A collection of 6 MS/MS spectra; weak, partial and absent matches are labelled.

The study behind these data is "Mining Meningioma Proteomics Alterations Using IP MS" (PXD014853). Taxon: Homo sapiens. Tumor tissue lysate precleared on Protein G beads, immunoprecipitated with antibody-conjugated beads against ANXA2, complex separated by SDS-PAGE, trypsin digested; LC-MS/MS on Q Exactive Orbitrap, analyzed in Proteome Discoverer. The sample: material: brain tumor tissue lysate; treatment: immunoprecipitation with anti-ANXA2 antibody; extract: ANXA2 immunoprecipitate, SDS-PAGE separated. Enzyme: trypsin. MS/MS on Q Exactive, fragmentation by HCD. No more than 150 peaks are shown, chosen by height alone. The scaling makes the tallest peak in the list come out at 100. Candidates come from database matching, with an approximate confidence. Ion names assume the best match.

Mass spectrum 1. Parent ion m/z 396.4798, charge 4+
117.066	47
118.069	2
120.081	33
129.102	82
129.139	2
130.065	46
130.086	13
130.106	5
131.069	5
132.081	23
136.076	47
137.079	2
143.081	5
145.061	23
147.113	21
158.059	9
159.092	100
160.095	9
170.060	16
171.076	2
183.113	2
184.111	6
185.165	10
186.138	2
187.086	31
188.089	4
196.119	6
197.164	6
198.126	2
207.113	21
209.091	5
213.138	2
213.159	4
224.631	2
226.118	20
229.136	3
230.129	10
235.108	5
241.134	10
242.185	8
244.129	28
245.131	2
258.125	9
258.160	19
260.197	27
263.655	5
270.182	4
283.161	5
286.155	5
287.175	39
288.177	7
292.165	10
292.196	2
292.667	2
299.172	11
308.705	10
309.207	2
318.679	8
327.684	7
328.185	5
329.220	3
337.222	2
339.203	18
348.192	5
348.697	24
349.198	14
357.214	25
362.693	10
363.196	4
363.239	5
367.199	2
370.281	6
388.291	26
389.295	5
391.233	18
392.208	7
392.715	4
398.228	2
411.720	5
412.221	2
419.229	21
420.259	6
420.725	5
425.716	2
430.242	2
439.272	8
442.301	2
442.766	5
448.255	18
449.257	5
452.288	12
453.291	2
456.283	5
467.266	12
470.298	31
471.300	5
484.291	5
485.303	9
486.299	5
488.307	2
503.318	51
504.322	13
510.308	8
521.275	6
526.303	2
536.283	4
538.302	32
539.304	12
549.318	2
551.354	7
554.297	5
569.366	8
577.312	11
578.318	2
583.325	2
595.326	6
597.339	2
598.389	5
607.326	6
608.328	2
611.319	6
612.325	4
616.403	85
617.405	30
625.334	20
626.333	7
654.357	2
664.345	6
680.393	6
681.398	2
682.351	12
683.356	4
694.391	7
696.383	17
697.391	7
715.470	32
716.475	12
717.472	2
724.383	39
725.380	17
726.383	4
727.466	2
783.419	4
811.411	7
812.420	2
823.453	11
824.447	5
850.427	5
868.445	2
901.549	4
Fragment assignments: 117.066 a2, 118.069 a2 isotope, 120.081 imm F, 129.102 y1-H2O, 130.086 y1-NH3, 136.076 imm Y, 137.079 imm Y isotope, 145.061 b2, 147.113 y1, 159.092 imm W, 160.095 imm W isotope, 186.138 y3-NH3++, 224.631 b4++, 242.185 y2-H2O, 260.197 y2, 308.705 y5++, 309.207 y5++ isotope, 328.185 internal VLD, 357.214 internal LDK, 370.281 y3-H2O, 388.291 y3, 389.295 y3 isotope, 391.233 internal SFK(+28.03), 420.259 a4, 425.716 b7-H2O++, 430.242 b4-H2O, 442.766 y7-NH3++, 448.255 b4, 449.257 b4 isotope, 456.283 internal VLDK, 467.266 internal FK(+28.03)Y, 470.298 internal LDKL, 471.300 internal LDKL isotope, 485.303 y4-H2O, 503.318 y4, 504.322 y4 isotope, 538.302 internal FK(+28.03)YA, 539.304 internal FK(+28.03)YA isotope, 554.297 internal SFK(+28.03)Y, 577.312 internal K(+28.03)YAW, 578.318 internal K(+28.03)YAW isotope, 583.325 a5, 598.389 y5-H2O, 611.319 b5, 612.325 b5 isotope, 616.403 y5, 617.405 y5 isotope, 654.357 a6, 664.345 b6-H2O, 682.351 b6, 683.356 b6 isotope, 715.470 y6, 716.475 y6 isotope, 717.472 y6 2nd isotope, 850.427 b7-H2O, 901.549 y7
First choice: GSFK(+28.03)YAWVLDKLK
Assignment confidence: good, 85%
Mods: dimethylation on K4; Elemental formula: C78H119N17O18; Intensity explained: 54%

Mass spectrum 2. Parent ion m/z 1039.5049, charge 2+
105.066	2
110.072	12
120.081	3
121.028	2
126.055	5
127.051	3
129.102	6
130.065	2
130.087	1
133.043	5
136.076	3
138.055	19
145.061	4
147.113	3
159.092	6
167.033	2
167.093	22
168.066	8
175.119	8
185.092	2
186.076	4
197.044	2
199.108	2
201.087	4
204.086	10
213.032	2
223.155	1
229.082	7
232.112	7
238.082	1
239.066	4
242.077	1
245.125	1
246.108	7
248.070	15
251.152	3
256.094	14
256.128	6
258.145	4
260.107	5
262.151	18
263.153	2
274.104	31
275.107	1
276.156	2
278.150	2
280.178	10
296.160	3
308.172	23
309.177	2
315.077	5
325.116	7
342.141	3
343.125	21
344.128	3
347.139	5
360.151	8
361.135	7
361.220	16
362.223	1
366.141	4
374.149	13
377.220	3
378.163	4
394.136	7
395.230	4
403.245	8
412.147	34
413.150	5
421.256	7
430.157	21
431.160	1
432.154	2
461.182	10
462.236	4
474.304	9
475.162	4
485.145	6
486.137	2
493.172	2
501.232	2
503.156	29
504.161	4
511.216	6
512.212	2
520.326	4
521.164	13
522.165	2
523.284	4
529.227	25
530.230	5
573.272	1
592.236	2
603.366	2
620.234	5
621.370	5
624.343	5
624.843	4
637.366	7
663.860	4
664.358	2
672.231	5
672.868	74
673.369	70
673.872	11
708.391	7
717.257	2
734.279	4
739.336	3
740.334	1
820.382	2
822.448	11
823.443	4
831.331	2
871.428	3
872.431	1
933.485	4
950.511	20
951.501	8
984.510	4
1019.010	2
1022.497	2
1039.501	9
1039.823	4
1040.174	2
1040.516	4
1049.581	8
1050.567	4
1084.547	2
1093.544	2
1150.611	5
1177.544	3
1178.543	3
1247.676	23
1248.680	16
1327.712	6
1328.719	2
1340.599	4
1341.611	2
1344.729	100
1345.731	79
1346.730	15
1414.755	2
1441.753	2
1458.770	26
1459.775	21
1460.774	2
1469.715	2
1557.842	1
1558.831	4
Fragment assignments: 133.043 imm C(cam), 136.076 imm Y, 145.061 a1, 175.119 y1, 199.108 internal PT, 232.112 internal C(+57.02)V-CO, 245.125 y2-NH3, 246.108 a2, 248.070 internal SC(+57.02), 256.094 b2-H2O, 260.107 internal C(+57.02)V, 262.151 y2, 263.153 y2 isotope, 274.104 b2, 275.107 b2 isotope, 278.150 internal PPT-H2O, 296.160 internal PPT, 343.125 b3-H2O, 344.128 b3-H2O isotope, 347.139 internal SC(+57.02)V, 361.135 b3, 361.220 y3, 362.223 y3 isotope, 374.149 internal C(+57.02)VN, 395.230 internal PPTV, 461.182 internal SC(+57.02)VN, 462.236 internal NAYI, 474.304 y4, 493.172 a4, 503.156 b4-H2O, 504.161 b4-H2O isotope, 521.164 b4, 522.165 b4 isotope, 523.284 internal PPTVQ, 592.236 a5, 620.234 b5, 624.343 y11++, 624.843 y11++ isotope, 637.366 y5, 663.860 y12-H2O++, 664.358 y12-H2O++ isotope, 672.868 y12++, 673.369 y12++ isotope, 673.872 y12++ 2nd isotope, 717.257 b6-NH3, 734.279 b6, 822.448 y7, 831.331 b7, 933.485 y8-NH3, 950.511 y8, 1039.501 precursor++, 1049.581 y9, 1247.676 y11, 1248.680 y11 isotope, 1327.712 y12-NH3, 1328.719 y12-NH3 isotope, 1344.729 y12, 1345.731 y12 isotope, 1346.730 y12 2nd isotope, 1441.753 y13-NH3, 1458.770 y13, 1459.775 y13 isotope, 1460.774 y13 2nd isotope, 1557.842 y14
First choice: (+57.02)-DTSC(+57.02)VNPPTVQNAYIVSR
Assignment confidence: fair, 70%

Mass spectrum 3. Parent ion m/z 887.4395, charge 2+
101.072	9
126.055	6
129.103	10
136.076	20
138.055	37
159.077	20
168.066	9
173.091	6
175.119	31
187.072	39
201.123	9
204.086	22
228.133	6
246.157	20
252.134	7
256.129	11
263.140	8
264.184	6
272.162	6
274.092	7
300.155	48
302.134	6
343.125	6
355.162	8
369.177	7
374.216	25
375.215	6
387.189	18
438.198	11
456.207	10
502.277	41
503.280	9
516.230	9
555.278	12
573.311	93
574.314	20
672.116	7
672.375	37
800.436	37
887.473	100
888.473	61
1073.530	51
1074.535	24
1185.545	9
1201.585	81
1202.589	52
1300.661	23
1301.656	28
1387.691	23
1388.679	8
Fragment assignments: 101.072 imm Q, 159.077 a2, 175.119 y1, 187.072 b2, 201.123 internal LS, 228.133 internal VQ, 246.157 y2, 272.162 a3, 300.155 b3, 369.177 b4-H2O, 374.216 y3, 387.189 b4, 456.207 b5-H2O, 502.277 y4, 503.280 y4 isotope, 555.278 b6-H2O, 573.311 y5, 574.314 y5 isotope, 672.375 y6, 800.436 y7, 1073.530 y9, 1074.535 y9 isotope, 1201.585 b11, 1202.589 b11 isotope, 1300.661 y11, 1301.656 y11 isotope, 1387.691 y12
First choice: DALSSVQE(+57.02)SQVAQQAR
Assignment confidence: fair, 75%

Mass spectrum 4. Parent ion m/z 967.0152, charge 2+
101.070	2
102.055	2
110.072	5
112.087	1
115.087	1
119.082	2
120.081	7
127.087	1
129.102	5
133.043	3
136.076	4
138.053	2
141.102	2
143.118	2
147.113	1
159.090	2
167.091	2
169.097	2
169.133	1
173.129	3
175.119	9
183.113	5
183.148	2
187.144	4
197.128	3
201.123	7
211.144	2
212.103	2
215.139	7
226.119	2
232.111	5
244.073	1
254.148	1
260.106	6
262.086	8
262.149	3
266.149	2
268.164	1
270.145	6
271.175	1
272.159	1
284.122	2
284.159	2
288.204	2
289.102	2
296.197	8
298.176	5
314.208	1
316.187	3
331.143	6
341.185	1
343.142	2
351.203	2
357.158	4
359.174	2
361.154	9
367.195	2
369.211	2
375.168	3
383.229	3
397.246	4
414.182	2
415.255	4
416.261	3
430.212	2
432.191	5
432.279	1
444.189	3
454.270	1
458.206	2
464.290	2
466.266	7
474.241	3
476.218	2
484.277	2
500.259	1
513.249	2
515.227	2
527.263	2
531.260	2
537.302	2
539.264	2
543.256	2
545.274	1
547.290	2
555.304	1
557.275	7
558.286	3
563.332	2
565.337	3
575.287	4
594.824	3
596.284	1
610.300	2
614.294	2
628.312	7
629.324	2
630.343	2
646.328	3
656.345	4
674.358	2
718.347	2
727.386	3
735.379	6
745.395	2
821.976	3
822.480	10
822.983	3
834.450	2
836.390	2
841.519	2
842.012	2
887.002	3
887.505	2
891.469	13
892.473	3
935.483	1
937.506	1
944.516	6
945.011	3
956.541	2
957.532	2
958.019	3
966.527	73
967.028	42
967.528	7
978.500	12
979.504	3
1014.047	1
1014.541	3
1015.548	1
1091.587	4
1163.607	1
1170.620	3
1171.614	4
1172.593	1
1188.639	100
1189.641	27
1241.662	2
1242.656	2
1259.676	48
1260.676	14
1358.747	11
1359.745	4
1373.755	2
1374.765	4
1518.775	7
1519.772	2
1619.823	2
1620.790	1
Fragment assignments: 101.070 imm Q, 112.087 imm R-NH3, 120.081 imm F, 133.043 imm C(cam), 141.102 internal AP-CO, 169.097 internal AP, 173.129 a2, 175.119 y1, 183.113 b2-H2O, 183.148 internal PL-CO, 187.144 internal TL-CO, 197.128 internal TL-H2O, 201.123 b2, 211.144 internal PL, 215.139 internal TL, 232.111 internal C(+57.02)V-CO, 244.073 internal TC(+57.02)-H2O, 260.106 internal C(+57.02)V, 262.086 internal TC(+57.02), 268.164 internal VAP, 271.175 y2-NH3, 288.204 y2, 296.197 b3-H2O, 298.176 internal PLS, 314.208 b3, 316.187 internal TLT, 331.143 internal C(+57.02)VA, 343.142 internal TC(+57.02)V-H2O, 357.158 internal LTC(+57.02)-H2O, 361.154 internal TC(+57.02)V, 369.211 internal APLS, 375.168 internal LTC(+57.02), 397.246 b4-H2O, 415.255 b4, 432.191 internal TC(+57.02)VA, 454.270 internal PLSGV, 474.241 internal LTC(+57.02)V, 476.218 internal TLTC(+57.02), 547.290 a5, 557.275 b5-H2O, 563.332 y4, 575.287 b5, 594.824 y10++, 630.343 y11++, 656.345 b6-H2O, 674.358 b6, 718.347 y5-NH3, 727.386 b7-H2O, 735.379 y5, 745.395 b7, 834.450 y6, 891.469 y7, 892.473 y7 isotope, 958.019 precursor-H2O++, 978.500 y8, 979.504 y8 isotope, 1091.587 y9, 1170.620 y10-H2O, 1171.614 y10-NH3, 1188.639 y10, 1189.641 y10 isotope, 1241.662 y11-H2O, 1242.656 y11-NH3, 1259.676 y11, 1260.676 y11 isotope, 1358.747 y12, 1359.745 y12 isotope, 1518.775 y13, 1519.772 y13 isotope, 1619.823 y14
First choice: VTLTC(+57.02)VAPLSGVD(+57.02)FQLR
Assignment confidence: good, 90%
Mods: carbamidomethylation on C5 and carbamidomethylation on D13; Elemental formula: C85H141N23O26S; Intensity explained: 60%

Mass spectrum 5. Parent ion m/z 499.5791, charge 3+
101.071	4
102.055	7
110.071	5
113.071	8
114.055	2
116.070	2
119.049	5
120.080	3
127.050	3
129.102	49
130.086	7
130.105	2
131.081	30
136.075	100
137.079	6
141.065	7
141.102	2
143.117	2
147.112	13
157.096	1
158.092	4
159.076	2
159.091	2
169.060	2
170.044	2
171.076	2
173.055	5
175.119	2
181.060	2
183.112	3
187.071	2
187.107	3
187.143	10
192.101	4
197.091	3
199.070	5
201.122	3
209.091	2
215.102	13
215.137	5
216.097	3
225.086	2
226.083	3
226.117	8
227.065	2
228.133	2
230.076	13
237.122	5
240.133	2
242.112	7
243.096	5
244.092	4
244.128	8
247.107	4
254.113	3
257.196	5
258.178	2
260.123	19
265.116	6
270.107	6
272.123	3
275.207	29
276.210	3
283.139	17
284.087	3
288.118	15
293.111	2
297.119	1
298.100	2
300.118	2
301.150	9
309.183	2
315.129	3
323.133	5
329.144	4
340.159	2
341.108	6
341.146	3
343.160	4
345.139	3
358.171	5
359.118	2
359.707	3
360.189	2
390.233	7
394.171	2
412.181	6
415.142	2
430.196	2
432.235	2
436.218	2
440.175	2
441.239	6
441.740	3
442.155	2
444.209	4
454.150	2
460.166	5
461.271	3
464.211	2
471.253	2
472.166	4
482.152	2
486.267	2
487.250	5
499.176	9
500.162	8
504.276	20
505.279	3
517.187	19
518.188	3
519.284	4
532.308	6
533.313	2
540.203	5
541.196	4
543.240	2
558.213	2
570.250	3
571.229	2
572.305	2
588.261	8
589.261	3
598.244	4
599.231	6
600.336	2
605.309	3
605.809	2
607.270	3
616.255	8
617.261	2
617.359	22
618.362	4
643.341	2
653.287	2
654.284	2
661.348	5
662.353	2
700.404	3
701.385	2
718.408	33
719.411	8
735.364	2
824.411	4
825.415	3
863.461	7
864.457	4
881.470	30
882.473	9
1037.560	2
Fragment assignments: 102.055 imm E, 129.102 y1-H2O, 130.086 y1-NH3, 130.105 y1-H2O isotope, 131.081 a1, 136.075 imm Y, 137.079 imm Y isotope, 147.112 y1, 157.096 internal GV, 159.076 b1, 169.060 internal EG-H2O, 173.055 internal GD, 187.071 internal EG, 187.107 y3-NH3++, 187.143 internal TL-CO, 215.137 internal TL, 228.133 internal LN, 230.076 internal ND, 237.122 internal YT-CO, 244.128 y4-NH3++, 247.107 internal YT-H2O, 257.196 y2-H2O, 258.178 y2-NH3, 260.123 a2, 265.116 internal YT, 270.107 b2-H2O, 272.123 internal DGV, 275.207 y2, 276.210 y2 isotope, 288.118 b2, 309.183 y5++, 329.144 internal GDGV, 343.160 internal LND, 345.139 b3, 358.171 internal NDK, 359.118 internal EGDG, 359.707 y6++, 390.233 y3, 432.235 y7-H2O++, 441.239 y7++, 441.740 y7++ isotope, 442.155 b4-H2O, 444.209 internal TLND, 460.166 b4, 471.253 internal LNDK, 486.267 y4-H2O, 487.250 y4-NH3, 504.276 y4, 505.279 y4 isotope, 517.187 b5, 518.188 b5 isotope, 519.284 y9++, 588.261 a6, 589.261 a6 isotope, 598.244 b6-H2O, 600.336 y5-NH3, 605.309 y11++, 605.809 y11++ isotope, 616.255 b6, 617.261 b6 isotope, 617.359 y5, 618.362 y5 isotope, 701.385 y6-NH3, 718.408 y6, 719.411 y6 isotope, 863.461 y7-H2O, 864.457 y7-H2O isotope, 881.470 y7, 882.473 y7 isotope, 1037.560 y9
First choice: (+57.02)-TEGDGVYTLNDKK
Assignment confidence: fair, 65%
Not ruled out: TE(+57.02)GDGVYTLNDKK [speculative, 5%]
The fragments leave the site open.

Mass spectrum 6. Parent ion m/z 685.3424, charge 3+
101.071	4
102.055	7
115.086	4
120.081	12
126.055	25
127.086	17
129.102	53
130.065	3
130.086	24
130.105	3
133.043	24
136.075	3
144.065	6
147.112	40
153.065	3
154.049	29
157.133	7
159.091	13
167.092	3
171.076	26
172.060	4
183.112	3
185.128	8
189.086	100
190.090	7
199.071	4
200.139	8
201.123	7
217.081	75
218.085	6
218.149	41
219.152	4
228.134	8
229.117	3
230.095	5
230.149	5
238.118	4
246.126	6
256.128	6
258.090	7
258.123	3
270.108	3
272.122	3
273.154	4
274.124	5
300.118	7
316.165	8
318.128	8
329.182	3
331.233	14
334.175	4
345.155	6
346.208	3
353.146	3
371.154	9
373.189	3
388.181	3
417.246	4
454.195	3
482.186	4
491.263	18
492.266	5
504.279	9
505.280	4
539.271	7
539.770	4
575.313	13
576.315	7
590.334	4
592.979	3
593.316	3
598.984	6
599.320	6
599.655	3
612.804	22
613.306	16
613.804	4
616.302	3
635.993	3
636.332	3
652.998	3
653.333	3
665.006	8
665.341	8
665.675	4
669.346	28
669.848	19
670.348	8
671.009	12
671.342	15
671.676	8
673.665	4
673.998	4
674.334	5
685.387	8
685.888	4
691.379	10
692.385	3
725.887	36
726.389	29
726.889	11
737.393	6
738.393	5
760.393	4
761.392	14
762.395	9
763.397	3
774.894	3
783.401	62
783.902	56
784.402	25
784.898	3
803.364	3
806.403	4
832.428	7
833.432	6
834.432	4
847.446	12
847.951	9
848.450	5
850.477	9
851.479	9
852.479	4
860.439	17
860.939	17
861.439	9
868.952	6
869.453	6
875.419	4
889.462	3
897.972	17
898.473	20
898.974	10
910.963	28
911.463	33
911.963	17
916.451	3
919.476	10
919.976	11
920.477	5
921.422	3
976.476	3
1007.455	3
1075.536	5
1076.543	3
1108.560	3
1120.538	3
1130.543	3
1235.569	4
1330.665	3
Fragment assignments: 102.055 imm E, 120.081 imm F, 129.102 y1-H2O, 130.086 y1-NH3, 130.105 y1-H2O isotope, 133.043 imm C(cam), 147.112 y1, 157.133 internal LA-CO, 185.128 internal LA, 189.086 a2, 190.090 a2 isotope, 199.071 b2-H2O, 200.139 y2-H2O, 201.123 y2-NH3, 217.081 b2, 218.085 b2 isotope, 218.149 y2, 219.152 y2 isotope, 229.117 internal DL, 246.126 internal C(+57.02)L-CO, 273.154 internal TK(+43.01), 274.124 internal C(+57.02)L, 300.118 b3-H2O, 318.128 b3, 331.233 y3, 345.155 internal C(+57.02)LA, 373.189 internal VC(+57.02)L, 388.181 internal TK(+43.01)D, 491.263 y4, 492.266 y4 isotope, 539.271 y9++, 539.770 y9++ isotope, 590.334 y5, 612.804 y10++, 613.306 y10++ isotope, 613.804 y10++ 2nd isotope, 616.302 b10-NH3++, 669.346 y11++, 669.848 y11++ isotope, 670.348 y11++ 2nd isotope, 691.379 y6, 692.385 y6 isotope, 725.887 y12++, 726.389 y12++ isotope, 726.889 y12++ 2nd isotope, 774.894 y13-NH3++, 783.401 y13++, 783.902 y13++ isotope, 784.402 y13++ 2nd isotope, 784.898 y13++ 3rd isotope, 806.403 y7, 860.439 y14-NH3++, 860.939 y14-NH3++ isotope, 861.439 y14-NH3++ 2nd isotope, 868.952 y14++, 869.453 y14++ isotope, 910.963 y15-NH3++, 911.463 y15-NH3++ isotope, 911.963 y15-NH3++ 2nd isotope, 919.476 y15++, 919.976 y15++ isotope, 920.477 y15++ 2nd isotope
First choice: SETK(+43.01)DLLFRDDTVC(+57.02)LAK
Assignment confidence: good, 90%
Mods: carbamylation on K4 and carbamidomethylation on C14; Elemental formula: C87H144N24O31S; Intensity explained: 64%